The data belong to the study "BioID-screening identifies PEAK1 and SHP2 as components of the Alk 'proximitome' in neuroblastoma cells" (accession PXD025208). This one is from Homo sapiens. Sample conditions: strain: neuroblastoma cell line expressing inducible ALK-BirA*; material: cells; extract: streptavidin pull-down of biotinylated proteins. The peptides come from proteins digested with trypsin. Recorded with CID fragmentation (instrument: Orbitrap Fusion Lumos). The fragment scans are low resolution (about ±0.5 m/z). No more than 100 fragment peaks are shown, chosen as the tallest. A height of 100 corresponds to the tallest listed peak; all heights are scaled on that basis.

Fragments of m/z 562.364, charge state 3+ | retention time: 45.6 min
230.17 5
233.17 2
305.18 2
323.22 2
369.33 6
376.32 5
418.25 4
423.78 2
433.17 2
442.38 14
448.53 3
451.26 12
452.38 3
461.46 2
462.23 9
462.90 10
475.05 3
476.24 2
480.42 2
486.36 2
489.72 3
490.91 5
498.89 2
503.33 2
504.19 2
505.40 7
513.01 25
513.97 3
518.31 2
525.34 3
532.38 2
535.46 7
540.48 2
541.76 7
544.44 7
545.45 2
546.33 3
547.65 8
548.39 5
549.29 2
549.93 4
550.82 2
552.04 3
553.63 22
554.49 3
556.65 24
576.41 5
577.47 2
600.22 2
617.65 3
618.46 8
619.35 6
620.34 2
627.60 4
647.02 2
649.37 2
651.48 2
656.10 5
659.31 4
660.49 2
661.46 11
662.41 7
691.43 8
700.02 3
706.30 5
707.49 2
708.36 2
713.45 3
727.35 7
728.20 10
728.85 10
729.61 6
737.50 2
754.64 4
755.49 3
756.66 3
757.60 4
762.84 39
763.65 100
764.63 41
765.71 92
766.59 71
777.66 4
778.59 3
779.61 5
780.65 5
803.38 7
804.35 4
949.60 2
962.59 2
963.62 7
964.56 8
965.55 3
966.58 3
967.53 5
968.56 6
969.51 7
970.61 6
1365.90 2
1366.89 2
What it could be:
* (+304.21)-K(+304.21)GETPLK(+304.21), probability 70%
Peak identities: 451.26: y1; 452.38: y1 iso1; 462.23: b3 2+; 513.01: b4 2+; 556.65: p-H2O 3+; 661.46: y3; 737.50: b1; 762.84: y4